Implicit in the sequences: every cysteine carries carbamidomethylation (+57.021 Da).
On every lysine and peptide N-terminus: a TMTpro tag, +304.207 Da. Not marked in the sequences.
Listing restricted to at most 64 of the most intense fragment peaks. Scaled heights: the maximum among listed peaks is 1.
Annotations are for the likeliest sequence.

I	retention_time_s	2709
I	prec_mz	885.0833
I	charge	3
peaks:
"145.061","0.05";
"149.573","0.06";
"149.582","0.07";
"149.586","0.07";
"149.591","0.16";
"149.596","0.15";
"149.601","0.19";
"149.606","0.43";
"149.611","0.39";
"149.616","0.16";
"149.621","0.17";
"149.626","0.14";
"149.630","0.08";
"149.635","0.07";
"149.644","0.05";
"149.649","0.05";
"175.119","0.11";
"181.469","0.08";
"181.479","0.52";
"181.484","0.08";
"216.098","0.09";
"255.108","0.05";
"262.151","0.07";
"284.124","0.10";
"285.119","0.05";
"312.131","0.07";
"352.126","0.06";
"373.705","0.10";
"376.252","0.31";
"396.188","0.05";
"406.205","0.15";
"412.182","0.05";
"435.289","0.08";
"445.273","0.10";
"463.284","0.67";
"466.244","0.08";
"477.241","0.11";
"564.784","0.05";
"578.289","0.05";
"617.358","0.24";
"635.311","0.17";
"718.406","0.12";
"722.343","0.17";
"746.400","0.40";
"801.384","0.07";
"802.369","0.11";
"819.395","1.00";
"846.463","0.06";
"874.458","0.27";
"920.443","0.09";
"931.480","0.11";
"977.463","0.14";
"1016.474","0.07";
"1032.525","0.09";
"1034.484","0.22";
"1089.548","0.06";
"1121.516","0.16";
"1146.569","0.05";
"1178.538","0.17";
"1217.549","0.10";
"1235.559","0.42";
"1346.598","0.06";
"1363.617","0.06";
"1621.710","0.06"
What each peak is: 175.119 y1 | 262.151 y2 | 406.205 y4 | 477.241 y5 | 578.289 y6 | 635.311 y7 | 722.343 y8 | 819.395 y9 | 920.443 y10 | 977.463 y11 | 1034.484 y12 | 1121.516 y13 | 1178.538 y14 | 1235.559 y15 | 1363.617 y16 | 1621.710 y20 | 376.252 b1 | 463.284 b2 | 617.358 b4 | 746.400 b5 | 874.458 b6 | 931.480 b7 | 1032.525 b8 | 1089.548 b9 | 1146.569 b10 | 801.384 y9-H2O | 802.369 y9-NH3 | 1016.474 y12-H2O | 1217.549 y15-H2O | 1346.598 y16-NH3 | 445.273 b2-H2O | 435.289 a2 | 718.406 a5 | 846.463 a6 | 145.061 int(GS) | 216.098 int(SQ) | 284.124 int(PGE) | 412.182 int(PGEQ)
Proposed peptide: ASPGEQGTGGGSQGGSGGTPSGTAGSSR (0.99)
PTMs: only the fixed ones | Elemental formula: C97[13C]7H170N34[15N]2O45 | Calculated monoisotopic mass: 2652.2296 Da | Precursor mass error: -0.6 ppm | Explained intensity: 65% | Backbone bonds with an ion: 24 of 27 | Protein match: SNF-related serine/threonine-protein kinase (Snrk, Q8VDU5)

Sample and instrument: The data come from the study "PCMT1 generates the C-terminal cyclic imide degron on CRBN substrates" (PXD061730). The study's record names Homo sapiens and Mus musculus. The sample: run type: fraction series; material: hippocampus; tmt channels: wild type and Crbn knockout mice (4 each); fraction: 7. Peptides were generated by digestion with trypsin. Mass spectrometer Orbitrap Eclipse, fragmentation HCD.